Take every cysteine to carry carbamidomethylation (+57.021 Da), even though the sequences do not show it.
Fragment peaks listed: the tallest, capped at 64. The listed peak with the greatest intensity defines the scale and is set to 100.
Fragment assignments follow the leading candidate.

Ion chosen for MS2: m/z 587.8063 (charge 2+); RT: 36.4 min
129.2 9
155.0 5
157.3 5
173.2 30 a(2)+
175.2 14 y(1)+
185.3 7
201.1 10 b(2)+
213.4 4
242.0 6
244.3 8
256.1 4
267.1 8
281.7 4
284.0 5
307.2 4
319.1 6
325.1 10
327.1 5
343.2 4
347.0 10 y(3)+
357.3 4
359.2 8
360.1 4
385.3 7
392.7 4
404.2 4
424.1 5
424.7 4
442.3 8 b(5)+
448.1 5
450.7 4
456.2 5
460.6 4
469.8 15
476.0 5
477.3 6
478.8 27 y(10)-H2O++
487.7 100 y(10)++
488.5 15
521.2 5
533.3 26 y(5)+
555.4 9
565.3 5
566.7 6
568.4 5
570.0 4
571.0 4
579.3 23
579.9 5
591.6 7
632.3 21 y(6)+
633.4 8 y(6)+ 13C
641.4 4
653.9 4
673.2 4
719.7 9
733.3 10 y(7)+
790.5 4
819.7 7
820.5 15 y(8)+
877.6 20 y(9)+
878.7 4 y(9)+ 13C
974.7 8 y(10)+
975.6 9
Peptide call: SLPGSTVSVGDR
Match confidence: 0.99
Also possible: none close
Mods: none
Elemental formula: C48H83N15O19
Theoretical neutral mass: 1173.5990 Da
Matched intensity: 50%
Bonds covered: 8 of 11
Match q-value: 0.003
Protein match: Lipoprotein (KEC54_10150, A0A1P8QVV4)
Residues: 53-64
Order not fixed by the main ion series: S1-L2, S8-V9, G10-D11

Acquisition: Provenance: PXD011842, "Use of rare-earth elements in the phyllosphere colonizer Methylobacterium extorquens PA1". The sample material stems from Methylorubrum extorquens PA1. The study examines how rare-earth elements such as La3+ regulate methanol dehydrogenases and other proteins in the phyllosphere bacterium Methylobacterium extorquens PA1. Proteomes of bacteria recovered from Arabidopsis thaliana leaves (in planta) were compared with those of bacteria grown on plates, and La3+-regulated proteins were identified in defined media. Recorded for this sample: strain: PA1; material: bacterial cells. Proteins were cut into peptides with trypsin. How were the spectra acquired? On Orbitrap Fusion, using HCD. Expect fragment mass errors of up to 0.5 m/z.